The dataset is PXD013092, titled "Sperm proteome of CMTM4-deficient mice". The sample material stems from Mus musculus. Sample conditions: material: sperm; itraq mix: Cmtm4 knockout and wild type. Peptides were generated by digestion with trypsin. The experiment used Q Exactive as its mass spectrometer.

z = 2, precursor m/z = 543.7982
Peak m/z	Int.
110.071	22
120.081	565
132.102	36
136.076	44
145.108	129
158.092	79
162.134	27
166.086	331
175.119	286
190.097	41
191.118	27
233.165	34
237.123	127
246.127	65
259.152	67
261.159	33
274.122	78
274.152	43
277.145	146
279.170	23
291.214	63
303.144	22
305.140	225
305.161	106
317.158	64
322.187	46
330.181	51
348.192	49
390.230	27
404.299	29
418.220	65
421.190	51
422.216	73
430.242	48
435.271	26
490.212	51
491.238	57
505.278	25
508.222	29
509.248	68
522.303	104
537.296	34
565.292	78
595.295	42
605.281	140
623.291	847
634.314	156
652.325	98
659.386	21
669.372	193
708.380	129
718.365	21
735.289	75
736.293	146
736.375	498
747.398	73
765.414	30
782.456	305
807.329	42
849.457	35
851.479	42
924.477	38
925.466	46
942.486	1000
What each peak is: y1 +R (175.119), y2 +F (322.187), y3 +L (435.271), y4 +S (522.303), y5 +F (669.372), y6 +L (782.456), b1 +[iTRAQ4plex]-C[Carbamidomethyl] (305.140), b2 +L (418.220), b3 +F (565.292), b4 +S (652.325), b5 +L (765.414), y1-NH3 (158.092), y2-NH3 (305.161), y4-NH3 (505.278), b4-H2O (634.314), b5-H2O (747.398), a1 (277.145), a2 (390.230), a3 (537.296), internal LFS-H2O (330.181), internal LFS (348.192), imm(F) (120.081), tag ion (145.108)
Likeliest peptide: [iTRAQ4plex]-C[Carbamidomethyl]LFSLFR
Estimated probability: 0.99
PTMs: an iTRAQ 4-plex tag on the N-terminus and carbamidomethylation on C1
Elemental formula: C48[13C]3H79N12[15N]O11S
Mass error: +0.4 ppm
Share of listed intensity explained: 38%
Order taken from the database: none